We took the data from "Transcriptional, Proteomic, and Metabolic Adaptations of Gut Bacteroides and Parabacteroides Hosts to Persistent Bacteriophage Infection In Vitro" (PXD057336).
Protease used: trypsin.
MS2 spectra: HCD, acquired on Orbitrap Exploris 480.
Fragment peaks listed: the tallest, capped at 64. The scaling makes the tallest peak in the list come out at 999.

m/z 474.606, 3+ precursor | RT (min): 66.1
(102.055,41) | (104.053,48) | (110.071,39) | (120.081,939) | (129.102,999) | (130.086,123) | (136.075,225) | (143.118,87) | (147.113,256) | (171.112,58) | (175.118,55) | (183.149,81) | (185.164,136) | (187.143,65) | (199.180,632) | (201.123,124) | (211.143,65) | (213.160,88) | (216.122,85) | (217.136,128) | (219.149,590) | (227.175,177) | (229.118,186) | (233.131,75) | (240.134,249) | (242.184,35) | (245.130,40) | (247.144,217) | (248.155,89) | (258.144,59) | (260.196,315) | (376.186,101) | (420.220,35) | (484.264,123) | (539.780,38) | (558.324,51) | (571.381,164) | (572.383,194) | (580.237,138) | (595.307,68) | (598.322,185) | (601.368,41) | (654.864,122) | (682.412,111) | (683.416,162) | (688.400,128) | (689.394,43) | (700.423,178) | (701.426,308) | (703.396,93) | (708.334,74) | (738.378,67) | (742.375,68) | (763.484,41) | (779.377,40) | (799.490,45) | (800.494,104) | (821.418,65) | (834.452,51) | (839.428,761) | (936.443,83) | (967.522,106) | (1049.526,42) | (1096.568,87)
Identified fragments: 147.113 (y1); 260.196 (y2); 595.307 (y5); 742.375 (y6); 839.428 (y7); 420.220 (y7^2+); 967.522 (y8); 484.264 (y8^2+); 1096.568 (y9); 598.322 (y10^2+); 654.864 (y11^2+); 227.175 (b2); 129.102 (y1-H2O); 130.086 (y1-NH3); 242.184 (y2-H2O); 821.418 (y7-H2O); 539.780 (y9-H2O^2+); 199.180 (a2); 185.164 (internal IV-CO); 201.123 (internal VE-CO); 213.160 (internal IV); 229.118 (internal VE); 240.134 (internal EK-H2O); 245.130 (internal PF); 258.144 (internal EK); 580.237 (internal PFGYD); 102.055 (Imm-E); 120.081 (Imm-F); 136.075 (Imm-Y)
Sequences that fit:
#1 IIVEKPFGYDLK, firm, 99%
Modifications: none
Molecular formula: C69H108N14O18
Explained intensity: 63%
Bonds covered: 9 of 11
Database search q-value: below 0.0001
Source protein: Glucose-6-phosphate 1-dehydrogenase (zwf, A0A139KYW3)
Protein positions: 151-162
Looks chimeric with: FVEPLITK, 2+, precursor 473.78. Ions: 247.144 (b2); 376.186 (b3); 571.381 (y5); 700.423 (y6); 799.490 (y7)